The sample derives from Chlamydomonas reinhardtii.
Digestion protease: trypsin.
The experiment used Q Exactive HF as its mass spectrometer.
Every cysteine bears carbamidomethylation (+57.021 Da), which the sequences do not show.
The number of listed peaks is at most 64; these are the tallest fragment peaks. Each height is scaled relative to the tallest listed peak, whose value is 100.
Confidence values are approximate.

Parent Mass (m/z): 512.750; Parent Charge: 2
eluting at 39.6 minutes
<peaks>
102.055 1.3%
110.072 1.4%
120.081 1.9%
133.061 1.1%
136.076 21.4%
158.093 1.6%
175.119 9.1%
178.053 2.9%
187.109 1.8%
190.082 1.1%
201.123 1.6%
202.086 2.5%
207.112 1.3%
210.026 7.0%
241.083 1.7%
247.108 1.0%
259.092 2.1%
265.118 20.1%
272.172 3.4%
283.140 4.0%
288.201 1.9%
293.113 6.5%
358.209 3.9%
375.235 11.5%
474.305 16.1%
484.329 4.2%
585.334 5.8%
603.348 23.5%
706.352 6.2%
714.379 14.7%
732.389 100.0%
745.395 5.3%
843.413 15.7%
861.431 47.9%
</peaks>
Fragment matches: Imm-E (102.055); Imm-Y (136.076); y1-NH3 (158.093); y1 (175.119); VS internal (187.109); SL internal (201.123); EE-H2O internal (241.083); EE internal (259.092); a2 (265.118); y2 (288.201); b2 (293.113); y3-NH3 (358.209); y3 (375.235); y4 (474.305); y5-H2O (585.334); y5 (603.348); y6-H2O (714.379); y6 (732.389); y7-H2O (843.413); y7 (861.431)
Putative peptide: YEEEVSLR
P(correct): 0.99
Alternatives: none
Chemical formula: C44H69N11O17
Share of listed intensity explained: 88%
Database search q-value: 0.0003
Residues whose order the peaks leave open: none